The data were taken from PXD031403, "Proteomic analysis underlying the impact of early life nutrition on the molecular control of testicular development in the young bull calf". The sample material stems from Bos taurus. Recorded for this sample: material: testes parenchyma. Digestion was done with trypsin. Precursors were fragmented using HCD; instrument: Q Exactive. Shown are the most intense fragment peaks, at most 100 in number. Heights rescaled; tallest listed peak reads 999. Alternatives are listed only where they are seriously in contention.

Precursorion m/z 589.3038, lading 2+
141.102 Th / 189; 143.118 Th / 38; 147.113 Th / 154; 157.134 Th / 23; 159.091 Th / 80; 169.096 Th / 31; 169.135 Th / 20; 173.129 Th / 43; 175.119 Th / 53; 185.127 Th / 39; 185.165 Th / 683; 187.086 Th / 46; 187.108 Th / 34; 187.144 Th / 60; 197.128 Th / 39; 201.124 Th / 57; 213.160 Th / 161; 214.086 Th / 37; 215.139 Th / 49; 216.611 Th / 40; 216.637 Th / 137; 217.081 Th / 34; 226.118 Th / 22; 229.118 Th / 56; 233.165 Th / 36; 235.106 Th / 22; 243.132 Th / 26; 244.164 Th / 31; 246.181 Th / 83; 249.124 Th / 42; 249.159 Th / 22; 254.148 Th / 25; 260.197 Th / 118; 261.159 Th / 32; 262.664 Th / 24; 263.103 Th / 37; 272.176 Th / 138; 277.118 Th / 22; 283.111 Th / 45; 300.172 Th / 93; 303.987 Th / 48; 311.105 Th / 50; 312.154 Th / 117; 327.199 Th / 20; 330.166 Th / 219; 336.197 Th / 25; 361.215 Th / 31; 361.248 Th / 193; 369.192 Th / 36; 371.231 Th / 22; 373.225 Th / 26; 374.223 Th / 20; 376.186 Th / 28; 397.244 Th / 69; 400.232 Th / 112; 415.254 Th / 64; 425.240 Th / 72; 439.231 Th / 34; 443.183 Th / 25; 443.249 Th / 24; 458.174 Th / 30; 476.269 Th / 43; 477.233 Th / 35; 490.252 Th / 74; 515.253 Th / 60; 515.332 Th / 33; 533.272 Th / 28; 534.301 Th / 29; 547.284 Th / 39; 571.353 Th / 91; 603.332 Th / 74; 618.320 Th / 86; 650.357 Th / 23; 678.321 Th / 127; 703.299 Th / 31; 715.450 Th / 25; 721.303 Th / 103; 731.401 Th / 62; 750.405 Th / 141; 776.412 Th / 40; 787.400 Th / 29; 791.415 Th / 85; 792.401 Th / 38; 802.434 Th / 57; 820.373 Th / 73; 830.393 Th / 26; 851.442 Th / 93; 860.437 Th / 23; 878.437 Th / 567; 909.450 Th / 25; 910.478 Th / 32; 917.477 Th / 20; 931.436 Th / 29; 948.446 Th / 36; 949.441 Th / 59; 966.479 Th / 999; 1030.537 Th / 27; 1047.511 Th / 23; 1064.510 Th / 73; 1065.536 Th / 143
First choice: IWSLYDAGPR
Conf.: 0.99
Mods: none | Precursor error: +0.2 ppm | Bonds covered: 8 of 9 | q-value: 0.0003 | From protein: Maspardin (SPG21, Q8MJJ1) | Residues: 31-40 | Organism: Bos taurus | Neutral mass: 1176.593 Da
Peak assignments: 159.09 imm(W), 175.12 y1, 249.12 y5-H2O++, 272.18 y2, 300.17 b2, 369.19 b3-H2O, 400.23 y4, 515.25 y5, 678.32 y6, 791.42 y7, 860.44 y8-H2O, 878.44 y8, 1064.51 y9